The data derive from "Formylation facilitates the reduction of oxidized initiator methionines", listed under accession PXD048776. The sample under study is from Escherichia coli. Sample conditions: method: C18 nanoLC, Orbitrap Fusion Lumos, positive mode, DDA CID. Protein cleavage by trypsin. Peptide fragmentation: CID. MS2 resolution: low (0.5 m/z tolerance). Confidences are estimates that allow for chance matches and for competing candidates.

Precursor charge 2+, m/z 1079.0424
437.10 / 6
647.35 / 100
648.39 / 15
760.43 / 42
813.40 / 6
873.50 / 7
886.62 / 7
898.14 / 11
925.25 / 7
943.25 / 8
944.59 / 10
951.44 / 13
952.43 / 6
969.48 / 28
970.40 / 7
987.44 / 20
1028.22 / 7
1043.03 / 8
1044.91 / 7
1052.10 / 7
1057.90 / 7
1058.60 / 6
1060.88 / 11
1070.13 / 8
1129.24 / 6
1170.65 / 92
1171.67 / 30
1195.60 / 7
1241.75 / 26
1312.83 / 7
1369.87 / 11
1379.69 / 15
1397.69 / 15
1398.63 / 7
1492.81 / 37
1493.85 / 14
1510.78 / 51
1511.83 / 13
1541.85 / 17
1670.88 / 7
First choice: GGTGLTEGDQAPEALLPLFDR (very high)
Elemental formula: C94H149N25O33
Explained intensity: 83%
Bond coverage: 12 of 20
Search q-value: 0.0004
From protein: Molybdenum cofactor biosynthesis protein B (moaB, P0AF00)
Species: Escherichia coli
Specificity: one end was not made by the enzyme
Fragment annotation: 437.10 = y3, 647.35 = y5, 648.39 = y5 iso1, 760.43 = y6, 873.50 = y7, 886.62 = y16^2, 943.25 = y17^2, 944.59 = y8, 969.48 = b11-18, 987.44 = b11, 1070.13 = precursor-18^2, 1170.65 = y10, 1171.67 = y10 iso1, 1195.60 = b13-18, 1241.75 = y11, 1369.87 = y12, 1379.69 = b15-18, 1397.69 = b15, 1398.63 = b15 iso1, 1492.81 = b16-18, 1493.85 = b16-18 iso1, 1510.78 = b16, 1511.83 = b16 iso1, 1541.85 = y14, 1670.88 = y15